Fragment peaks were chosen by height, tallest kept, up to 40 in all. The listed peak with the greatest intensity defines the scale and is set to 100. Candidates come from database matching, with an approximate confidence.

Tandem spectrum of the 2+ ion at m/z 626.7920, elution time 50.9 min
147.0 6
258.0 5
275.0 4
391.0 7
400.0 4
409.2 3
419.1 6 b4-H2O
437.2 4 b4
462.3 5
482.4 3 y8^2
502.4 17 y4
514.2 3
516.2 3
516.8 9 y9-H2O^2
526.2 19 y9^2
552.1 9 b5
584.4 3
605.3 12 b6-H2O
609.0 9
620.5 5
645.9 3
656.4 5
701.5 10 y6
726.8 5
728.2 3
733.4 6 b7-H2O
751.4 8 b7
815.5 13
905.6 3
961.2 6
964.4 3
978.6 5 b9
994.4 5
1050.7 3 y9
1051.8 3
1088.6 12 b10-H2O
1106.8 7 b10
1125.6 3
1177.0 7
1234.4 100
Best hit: SDSFDAQNLQK (99%)
Mass error: -2.9 ppm; Intensity explained: 37%; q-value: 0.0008; From protein: Toxic anion resistance protein (dnm_072510, A0A975BT33); Observed mass: 1251.569 Da; Order not fixed by the main ion series: S1-D2, A6-Q7, N8-L9

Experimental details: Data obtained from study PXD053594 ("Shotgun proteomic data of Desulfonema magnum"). Taxonomy: Desulfonema magnum str. Montpellier. Sample details: material: cells; medium: butyrate; extract: whole-cell lysate, in-solution tryptic digest (shotgun). Digestion was done with trypsin. Instrument used: Bruker Daltonics amaZon series. MS2 resolution: low (0.5 m/z tolerance).